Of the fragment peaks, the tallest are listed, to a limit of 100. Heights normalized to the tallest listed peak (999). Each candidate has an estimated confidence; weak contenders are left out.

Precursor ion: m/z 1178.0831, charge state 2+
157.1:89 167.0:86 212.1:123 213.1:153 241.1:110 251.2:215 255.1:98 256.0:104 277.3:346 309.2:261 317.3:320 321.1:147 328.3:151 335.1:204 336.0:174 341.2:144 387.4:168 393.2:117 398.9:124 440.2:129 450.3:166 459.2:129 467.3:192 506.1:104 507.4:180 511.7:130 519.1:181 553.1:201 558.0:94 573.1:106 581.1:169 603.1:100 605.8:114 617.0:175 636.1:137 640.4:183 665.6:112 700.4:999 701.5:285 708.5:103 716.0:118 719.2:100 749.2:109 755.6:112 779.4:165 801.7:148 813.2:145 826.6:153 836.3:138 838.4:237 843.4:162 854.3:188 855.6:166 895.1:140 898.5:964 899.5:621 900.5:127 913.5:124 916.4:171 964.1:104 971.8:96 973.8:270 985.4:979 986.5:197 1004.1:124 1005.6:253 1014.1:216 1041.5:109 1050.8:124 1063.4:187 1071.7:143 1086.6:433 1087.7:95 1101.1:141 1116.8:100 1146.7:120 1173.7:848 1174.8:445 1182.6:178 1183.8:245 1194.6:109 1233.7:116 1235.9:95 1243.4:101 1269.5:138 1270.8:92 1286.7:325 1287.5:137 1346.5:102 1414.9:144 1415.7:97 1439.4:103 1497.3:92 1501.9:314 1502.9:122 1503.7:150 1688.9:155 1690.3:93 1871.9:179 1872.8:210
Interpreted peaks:
317.3 y3
459.2 y5
700.4 y8
898.5 y10
985.4 y11
1086.6 y12
1173.7 y13
1286.7 y14
1414.9 y15
1501.9 y16
1871.9 y19
854.3 b8
1182.6 b11
157.1 y1-H2O
640.4 a7
913.5 a9
1041.5 a10
701.5 y8 M+1
899.5 y10 M+1
986.5 y11 M+1
1087.7 y12 M+1
1174.8 y13 M+1
1415.7 y15 M+1
1502.9 y16 M+1
1872.8 y19 M+1
Candidates: {"SLEGPPSWSQLSTSPTPGSAAAAR": 0.99}
Formula: C101H159N29O36; Theoretical neutral mass: 2354.1503 Da; Precursor error: +0.6 ppm; Intensity explained: 44%; Cleavages seen: 11 of 23; Protein match: Serine/threonine-protein kinase tousled-like 1 (TLK1, Q9UKI8); Protein positions: 9-32; Measured neutral mass: 2354.152 Da; Peptide ends: one end was not made by the enzyme

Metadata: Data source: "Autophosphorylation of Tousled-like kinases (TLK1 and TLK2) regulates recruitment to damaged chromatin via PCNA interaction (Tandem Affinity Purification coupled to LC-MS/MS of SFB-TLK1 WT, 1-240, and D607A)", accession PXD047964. The biological source of the sample is Homo sapiens. Conditions of this sample: strain: HEK293T; material: cells; treatment: tandem affinity purification with SFB-TLK1 bait; extract: streptavidin and S-protein affinity purified complexes. The peptides result from digestion with trypsin. Recorded on Orbitrap Fusion Lumos. The fragment scans are low resolution (about ±0.5 m/z).